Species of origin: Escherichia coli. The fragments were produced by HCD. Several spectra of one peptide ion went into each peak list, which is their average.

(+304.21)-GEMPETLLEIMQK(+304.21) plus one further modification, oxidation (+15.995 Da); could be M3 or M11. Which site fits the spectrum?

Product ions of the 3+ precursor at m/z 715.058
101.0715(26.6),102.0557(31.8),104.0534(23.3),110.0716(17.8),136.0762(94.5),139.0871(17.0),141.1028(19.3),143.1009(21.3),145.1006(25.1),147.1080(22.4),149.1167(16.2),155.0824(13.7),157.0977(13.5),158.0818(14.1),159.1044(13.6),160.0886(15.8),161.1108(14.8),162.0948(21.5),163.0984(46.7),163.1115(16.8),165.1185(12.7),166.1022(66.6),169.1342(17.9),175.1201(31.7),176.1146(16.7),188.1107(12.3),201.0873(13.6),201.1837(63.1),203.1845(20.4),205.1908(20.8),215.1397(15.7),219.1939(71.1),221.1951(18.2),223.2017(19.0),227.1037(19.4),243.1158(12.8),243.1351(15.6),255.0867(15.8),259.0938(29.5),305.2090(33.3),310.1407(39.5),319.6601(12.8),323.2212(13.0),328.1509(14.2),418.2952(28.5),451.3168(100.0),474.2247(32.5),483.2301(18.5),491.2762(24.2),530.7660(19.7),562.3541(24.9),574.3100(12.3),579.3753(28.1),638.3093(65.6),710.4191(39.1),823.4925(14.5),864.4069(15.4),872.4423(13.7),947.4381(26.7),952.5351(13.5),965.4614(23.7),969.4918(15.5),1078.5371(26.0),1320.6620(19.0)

The site that agrees with b3+ at 638.3093, y3+ at 710.4191 and b7+ at 1078.5371 is M3 and not M11. site: M3 | peptide: (+304.21)-GEM(+15.99)PETLLEIMQK(+304.21).

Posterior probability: 99%
Ion assignments: 451.3168 (y1+), 579.3753 (y2+), 710.4191 (y3+), 823.4925 (y4+), 952.5351 (y5+), 491.2762 (b2+), 638.3093 (b3+), 864.4069 (b5+), 965.4614 (b6+), 1078.5371 (b7+), 1320.6620 (b9+), 562.3541 (y2-NH3+), 574.3100 (b3-CH4SO+), 947.4381 (b6-H2O+), 310.1407 (internal PET-H2O), 328.1509 (internal PET), 101.0715 (Imm-Q), 102.0557 (Imm-E), 104.0534 (Imm-M), 305.2090 (intact tag)